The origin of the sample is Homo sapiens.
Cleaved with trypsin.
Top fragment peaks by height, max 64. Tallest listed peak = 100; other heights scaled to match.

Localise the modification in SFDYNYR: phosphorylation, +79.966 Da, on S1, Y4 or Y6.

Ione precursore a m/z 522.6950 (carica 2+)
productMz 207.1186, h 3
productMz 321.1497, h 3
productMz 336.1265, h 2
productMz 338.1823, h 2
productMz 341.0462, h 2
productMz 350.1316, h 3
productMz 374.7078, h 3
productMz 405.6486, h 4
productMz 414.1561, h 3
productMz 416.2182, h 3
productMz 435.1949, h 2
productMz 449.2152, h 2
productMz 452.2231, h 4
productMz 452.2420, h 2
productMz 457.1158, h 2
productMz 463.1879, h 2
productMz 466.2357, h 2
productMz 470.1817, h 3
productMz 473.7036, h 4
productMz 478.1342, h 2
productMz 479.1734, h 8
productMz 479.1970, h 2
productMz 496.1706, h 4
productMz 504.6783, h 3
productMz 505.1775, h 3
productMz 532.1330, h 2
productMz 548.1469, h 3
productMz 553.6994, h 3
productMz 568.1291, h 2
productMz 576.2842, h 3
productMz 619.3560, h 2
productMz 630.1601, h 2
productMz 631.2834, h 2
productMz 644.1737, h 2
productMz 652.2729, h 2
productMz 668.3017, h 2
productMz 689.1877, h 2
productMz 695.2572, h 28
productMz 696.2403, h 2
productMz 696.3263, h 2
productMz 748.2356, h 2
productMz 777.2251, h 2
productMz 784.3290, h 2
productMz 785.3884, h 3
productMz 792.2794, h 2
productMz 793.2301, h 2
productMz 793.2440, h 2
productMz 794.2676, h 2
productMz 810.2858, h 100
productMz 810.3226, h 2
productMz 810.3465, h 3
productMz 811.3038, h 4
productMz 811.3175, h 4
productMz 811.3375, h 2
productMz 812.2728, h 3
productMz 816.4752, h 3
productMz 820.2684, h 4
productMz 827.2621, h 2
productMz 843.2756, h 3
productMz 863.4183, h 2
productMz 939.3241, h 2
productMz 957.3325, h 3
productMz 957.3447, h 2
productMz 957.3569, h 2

The site is Y4: SFDY[Phospho]NYR. The modification must be on Y4, not on Y6, to fit y2 at 338.1823 and y3 at 452.2231. The fragment evidence, y6^2 at 479.1734, y4 at 695.2572 and y5 at 810.2858, agrees with Y4 but not with S1.

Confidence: 99%
Peak identities:
mz,ion
321.1497,y2-17
338.1823,y2
350.1316,b3
405.6486,y5^2
435.1949,y3-17
452.2231,y3
470.1817,y6-18^2
473.7036,precursor-98^2
479.1734,y6^2
689.1877,b5-18
695.2572,y4
792.2794,y5-18
793.2440,y5-17
810.2858,y5
939.3241,y6-18
957.3447,y6